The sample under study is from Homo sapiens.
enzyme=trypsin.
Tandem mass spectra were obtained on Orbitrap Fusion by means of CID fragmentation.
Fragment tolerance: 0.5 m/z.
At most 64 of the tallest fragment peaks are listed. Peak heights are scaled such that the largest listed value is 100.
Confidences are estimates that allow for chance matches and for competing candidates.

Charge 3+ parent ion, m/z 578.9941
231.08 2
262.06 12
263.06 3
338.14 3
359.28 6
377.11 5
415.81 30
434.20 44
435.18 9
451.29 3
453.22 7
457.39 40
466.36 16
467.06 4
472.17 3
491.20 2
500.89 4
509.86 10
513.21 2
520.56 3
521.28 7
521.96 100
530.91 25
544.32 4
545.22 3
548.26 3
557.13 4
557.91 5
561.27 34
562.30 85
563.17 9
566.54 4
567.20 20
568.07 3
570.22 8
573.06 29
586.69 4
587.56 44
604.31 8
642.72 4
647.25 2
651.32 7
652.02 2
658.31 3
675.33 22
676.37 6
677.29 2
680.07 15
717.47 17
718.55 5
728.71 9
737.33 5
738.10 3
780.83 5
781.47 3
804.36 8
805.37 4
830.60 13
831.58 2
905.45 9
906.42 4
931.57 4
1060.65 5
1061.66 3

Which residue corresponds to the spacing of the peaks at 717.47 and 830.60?
For a gap of 113.13, the match is leucine or isoleucine (L/I), with residue mass 113.08.

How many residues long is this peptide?
13 residues in total.

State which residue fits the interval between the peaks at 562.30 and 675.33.
Delta = 113.03; match: leucine or isoleucine (L/I) (residue mass 113.08).

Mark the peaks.
262.06 is y2+; 377.11 is y3+; 434.20 is y4+; 562.30 is y5+; 675.33 is y6+; 338.14 is y6++; 804.36 is y7+; 905.45 is y8+; 453.22 is y8++; 509.86 is y9++; 566.54 is y10++; 491.20 is b2+; 604.31 is b3+; 717.47 is b4+; 830.60 is b5+; 415.81 is b5++; 931.57 is b6+; 466.36 is b6++; 1060.65 is b7+; 530.91 is b7++; 587.56 is b8++; 680.07 is b10++; 544.32 is y5-H2O+; 658.31 is y6-NH3+; 457.39 is b6-H2O++; 521.96 is b7-H2O++; 573.06 is p-H2O+++; 435.18 is y4+ iso1; 563.17 is y5+ iso1; 676.37 is y6+ iso1; 718.55 is b4+ iso1; 805.37 is y7+ iso1; 831.58 is b5+ iso1; 906.42 is y8+ iso1; 1061.66 is b7+ iso1

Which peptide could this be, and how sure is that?
(tmtpro)-GEILLTELQGDSR, confident, 99%